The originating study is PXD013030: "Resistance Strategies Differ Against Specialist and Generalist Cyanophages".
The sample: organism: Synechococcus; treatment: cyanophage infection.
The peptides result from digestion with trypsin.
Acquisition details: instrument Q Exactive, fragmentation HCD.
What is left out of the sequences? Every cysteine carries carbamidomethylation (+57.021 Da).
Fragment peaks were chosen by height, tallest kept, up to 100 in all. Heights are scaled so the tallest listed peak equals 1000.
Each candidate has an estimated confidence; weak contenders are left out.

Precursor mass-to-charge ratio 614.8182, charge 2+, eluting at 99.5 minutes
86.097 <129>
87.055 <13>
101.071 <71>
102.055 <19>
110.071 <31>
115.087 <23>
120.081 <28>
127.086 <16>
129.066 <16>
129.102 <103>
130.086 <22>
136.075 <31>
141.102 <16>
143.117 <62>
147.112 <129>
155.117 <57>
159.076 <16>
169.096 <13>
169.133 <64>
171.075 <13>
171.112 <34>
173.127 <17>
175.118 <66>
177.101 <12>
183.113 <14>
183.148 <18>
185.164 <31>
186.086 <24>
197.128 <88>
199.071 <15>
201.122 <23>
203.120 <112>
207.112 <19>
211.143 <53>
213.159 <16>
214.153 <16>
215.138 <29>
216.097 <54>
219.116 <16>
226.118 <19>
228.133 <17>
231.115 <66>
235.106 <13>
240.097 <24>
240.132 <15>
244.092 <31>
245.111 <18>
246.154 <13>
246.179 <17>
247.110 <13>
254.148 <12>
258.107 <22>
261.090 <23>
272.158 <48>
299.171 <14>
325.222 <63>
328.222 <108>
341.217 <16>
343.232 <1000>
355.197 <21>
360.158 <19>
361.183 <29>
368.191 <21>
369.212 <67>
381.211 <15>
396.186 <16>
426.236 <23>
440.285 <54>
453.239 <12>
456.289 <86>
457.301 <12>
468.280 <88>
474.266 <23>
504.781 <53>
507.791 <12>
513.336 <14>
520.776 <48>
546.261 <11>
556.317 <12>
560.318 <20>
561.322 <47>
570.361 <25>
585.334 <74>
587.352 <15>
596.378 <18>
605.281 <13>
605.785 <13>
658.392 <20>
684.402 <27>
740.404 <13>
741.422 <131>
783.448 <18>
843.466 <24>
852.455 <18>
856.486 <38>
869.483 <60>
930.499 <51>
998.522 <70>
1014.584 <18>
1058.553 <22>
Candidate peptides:
* VMEQGVEPIAR, 99%
Formula: C52H89N15O17S
Calculated mass: 1227.6282 Da
Backbone bonds with an ion: 8 of 10
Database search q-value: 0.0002
Measured neutral mass: 1227.622 Da
Marked peaks: immonium L/I (86.097) | immonium Q (101.071) | immonium E (102.055) | y1 (175.118) | a2 (203.120) | b2 (231.115) | y2 (246.154) | b3 (360.158) | y8-H2O++ (426.236) | y4 (456.289) | y5 (585.334) | y6 (684.402) | y7 (741.422) | y8-NH3 (852.455) | y8 (869.483) | y9 (998.522)